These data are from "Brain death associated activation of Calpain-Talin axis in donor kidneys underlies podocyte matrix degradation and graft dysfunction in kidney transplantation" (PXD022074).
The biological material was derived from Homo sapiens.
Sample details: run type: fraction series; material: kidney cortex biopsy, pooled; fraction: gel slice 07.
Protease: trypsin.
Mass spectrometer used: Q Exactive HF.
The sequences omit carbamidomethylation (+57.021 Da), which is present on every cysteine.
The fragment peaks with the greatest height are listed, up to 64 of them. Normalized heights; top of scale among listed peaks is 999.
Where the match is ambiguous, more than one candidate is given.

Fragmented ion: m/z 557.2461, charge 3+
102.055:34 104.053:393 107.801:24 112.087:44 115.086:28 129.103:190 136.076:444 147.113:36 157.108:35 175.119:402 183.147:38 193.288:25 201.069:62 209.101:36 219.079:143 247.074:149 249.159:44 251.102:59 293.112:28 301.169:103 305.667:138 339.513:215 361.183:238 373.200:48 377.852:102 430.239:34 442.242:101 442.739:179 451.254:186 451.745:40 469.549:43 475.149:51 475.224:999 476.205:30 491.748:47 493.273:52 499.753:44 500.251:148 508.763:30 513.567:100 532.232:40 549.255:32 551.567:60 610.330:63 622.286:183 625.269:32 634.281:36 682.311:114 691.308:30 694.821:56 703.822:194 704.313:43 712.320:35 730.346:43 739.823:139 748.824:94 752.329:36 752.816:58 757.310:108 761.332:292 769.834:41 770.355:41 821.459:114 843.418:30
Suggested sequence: MDYEDDRLRDGER (99%)
Modified residues: none | Chemical formula: C66H104N22O27S | Theoretical neutral mass: 1668.7162 Da | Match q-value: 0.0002 | Measured neutral mass: 1668.716 Da | Order taken from the database: Y3-D5, L8-R9, G11-E12
Fragment matches: 175.119: y1, 361.183: y3, 476.205: y4, 373.200: y6^2, 451.254: y7^2, 508.763: y8^2, 712.320: y11^2, 475.224: y11^3, 769.834: y12^2, 513.567: y12^3, 247.074: b2, 157.108: y1-H2O, 442.242: y7-H2O^2, 442.739: y7-NH3^2, 499.753: y8-H2O^2, 500.251: y8-NH3^2, 622.286: y10-NH3^2, 703.822: y11-NH3^2, 761.332: y12-NH3^2, 219.079: a2, 551.567: p-NH3^3, 293.112: internal-YE, 102.055: imm. E, 104.053: imm. M, 112.087: imm. R-NH3, 136.076: imm. Y